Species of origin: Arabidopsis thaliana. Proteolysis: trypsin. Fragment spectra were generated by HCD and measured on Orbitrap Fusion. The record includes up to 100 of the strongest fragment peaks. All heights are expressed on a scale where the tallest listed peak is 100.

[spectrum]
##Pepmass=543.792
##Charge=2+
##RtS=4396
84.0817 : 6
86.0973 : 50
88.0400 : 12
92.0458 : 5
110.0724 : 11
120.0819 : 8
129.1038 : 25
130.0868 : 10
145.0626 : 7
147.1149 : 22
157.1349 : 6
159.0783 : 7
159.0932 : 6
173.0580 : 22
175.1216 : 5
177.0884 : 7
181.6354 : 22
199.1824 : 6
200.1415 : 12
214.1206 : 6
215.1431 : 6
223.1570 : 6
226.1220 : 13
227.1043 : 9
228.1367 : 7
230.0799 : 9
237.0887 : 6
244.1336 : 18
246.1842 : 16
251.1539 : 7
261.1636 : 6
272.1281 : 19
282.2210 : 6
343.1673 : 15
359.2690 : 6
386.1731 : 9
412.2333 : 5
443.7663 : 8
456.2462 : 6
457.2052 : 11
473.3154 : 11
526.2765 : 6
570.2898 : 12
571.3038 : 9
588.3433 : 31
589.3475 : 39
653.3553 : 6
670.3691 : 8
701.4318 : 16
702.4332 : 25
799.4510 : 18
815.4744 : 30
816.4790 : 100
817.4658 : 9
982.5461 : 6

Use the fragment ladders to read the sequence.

Precursor m/z = 543.792, charge = 2+, neutral mass = 1085.569 Da.

The y ions, taken from the C-terminus, build up from water plus a proton (19.018):
y1 147.1149: +128.0971 = K
y2 246.1842: +99.0693 = V
y3 359.2690: +113.0848 = L/I
y4 473.3154: +114.0464 = N
y5 588.3433: +115.0279 = D
y6 701.4318: +113.0885 = L/I
y7 815.4744: +114.0426 = N
Final y -> MH+: 271.10 = residues not identified by this step

Start at 1.007 (a proton) and follow the b series from the N-terminus:
b2 173.0580: +172.0507 = a gap that may be D + G (this step gives no order)
b3 272.1281: +99.0701 = V
b4 386.1731: +114.0450 = N

Reading, N- to C-terminus: <172.0507>VNLDNLVK (unresolved stretches are given as masses). Read L as L or I.

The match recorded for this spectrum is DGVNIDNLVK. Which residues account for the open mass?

The gap of 172.0507 is DG, calculated 172.048.
Calculated mass 1085.572 Da; observed 1085.569 Da.

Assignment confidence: near certain, 99%
Marked peaks:
y1 +K: 147.1149
y2 +V: 246.1842
y3 +L: 359.2690
y4 +N: 473.3154
y5 +D: 588.3433
y6 +I: 701.4318
y7 +N: 815.4744
b2 +DG: 173.0580
b3 +V: 272.1281
b4 +N: 386.1731
y1-18: 129.1038
y1-17: 130.0868
a1: 88.0400
a2: 145.0626
a3: 244.1336
int(NID): 343.1673
imm. K-17: 84.0817
imm. L/I: 86.0973